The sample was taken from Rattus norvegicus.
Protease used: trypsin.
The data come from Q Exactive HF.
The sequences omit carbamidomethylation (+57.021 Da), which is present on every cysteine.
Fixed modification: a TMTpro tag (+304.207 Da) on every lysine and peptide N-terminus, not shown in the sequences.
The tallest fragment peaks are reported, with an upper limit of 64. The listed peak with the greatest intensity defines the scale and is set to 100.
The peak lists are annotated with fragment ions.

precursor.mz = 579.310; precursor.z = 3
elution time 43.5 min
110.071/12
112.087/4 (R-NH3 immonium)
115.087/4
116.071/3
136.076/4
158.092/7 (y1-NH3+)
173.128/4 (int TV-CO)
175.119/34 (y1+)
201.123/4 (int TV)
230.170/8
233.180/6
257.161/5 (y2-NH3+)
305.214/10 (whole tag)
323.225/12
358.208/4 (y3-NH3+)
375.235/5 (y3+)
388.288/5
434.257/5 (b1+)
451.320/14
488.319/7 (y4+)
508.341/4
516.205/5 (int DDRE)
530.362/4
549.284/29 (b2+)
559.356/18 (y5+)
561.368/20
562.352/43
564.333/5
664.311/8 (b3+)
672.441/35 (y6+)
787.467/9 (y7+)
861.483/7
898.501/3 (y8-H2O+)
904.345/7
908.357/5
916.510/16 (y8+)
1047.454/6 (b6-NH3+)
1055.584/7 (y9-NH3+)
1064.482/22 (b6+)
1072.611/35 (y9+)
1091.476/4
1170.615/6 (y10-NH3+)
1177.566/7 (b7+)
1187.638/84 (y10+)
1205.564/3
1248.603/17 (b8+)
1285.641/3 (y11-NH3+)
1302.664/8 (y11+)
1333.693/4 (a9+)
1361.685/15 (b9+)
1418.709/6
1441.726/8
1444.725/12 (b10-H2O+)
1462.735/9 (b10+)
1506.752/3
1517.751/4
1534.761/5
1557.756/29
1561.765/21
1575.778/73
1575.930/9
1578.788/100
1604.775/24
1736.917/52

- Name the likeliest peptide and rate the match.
  EDDREDIALTVR
How sure: high, 99%

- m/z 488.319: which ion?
  m/z 488.319: y4+, the last 4 residues (LTVR), charge 1+.